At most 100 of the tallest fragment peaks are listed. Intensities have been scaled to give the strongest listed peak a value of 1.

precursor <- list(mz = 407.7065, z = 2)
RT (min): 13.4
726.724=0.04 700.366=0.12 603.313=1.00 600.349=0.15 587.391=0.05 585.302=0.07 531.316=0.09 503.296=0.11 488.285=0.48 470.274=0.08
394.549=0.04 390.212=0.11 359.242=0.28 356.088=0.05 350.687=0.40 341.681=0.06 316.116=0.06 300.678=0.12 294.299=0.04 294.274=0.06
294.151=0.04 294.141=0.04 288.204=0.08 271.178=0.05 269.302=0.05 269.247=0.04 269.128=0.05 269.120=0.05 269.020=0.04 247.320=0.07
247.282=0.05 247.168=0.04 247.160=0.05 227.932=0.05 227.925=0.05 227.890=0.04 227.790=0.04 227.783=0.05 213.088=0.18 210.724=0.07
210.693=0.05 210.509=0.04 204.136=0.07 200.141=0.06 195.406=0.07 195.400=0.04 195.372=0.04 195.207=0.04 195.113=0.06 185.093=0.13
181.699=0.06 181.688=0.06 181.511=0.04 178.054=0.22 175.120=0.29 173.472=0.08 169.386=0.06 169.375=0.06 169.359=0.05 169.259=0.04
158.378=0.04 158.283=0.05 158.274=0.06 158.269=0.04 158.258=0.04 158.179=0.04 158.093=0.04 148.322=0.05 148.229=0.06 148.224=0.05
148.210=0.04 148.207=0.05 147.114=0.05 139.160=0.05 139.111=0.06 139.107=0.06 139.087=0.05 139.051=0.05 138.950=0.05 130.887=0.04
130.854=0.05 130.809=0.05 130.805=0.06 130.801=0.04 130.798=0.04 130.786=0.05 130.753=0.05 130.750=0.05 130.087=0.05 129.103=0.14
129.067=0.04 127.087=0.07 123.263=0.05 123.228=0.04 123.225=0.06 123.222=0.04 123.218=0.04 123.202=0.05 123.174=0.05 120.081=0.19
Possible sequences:
1. GGPDEAIR: 0.99
Formula: C33H55N11O13
Theoretical neutral mass: 813.3981 Da
Mass error: +0.4 ppm
Bonds covered: 6 of 7
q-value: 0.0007
Source protein: Similar to Tpr region of human peroxisomal targeting signal-1 receptor Pex5 (KsCSTR_11710, Q1PYD6)
Species: Kuenenia stuttgartiensis
Residues the ladder does not order: none
What each peak is: {"158.093": "y1-NH3", "175.120": "y1", "271.178": "y2-NH3", "288.204": "y2", "316.116": "int(DEA)", "341.681": "y6-H2O^2", "350.687": "y6^2", "359.242": "y3", "470.274": "y4-H2O", "488.285": "y4", "585.302": "y5-H2O", "603.313": "y5", "700.366": "y6"}

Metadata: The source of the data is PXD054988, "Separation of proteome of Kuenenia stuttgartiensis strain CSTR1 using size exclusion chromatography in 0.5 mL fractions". The sample was prepared from Candidatus Kuenenia stuttgartensis. Experimental condition: run type: fraction series; strain: CSTR1; material: cell extract; extract: size exclusion fraction F18 (0.5 mL); fraction: F18. Protease used: trypsin. Recorded with HCD fragmentation (instrument: Orbitrap Fusion).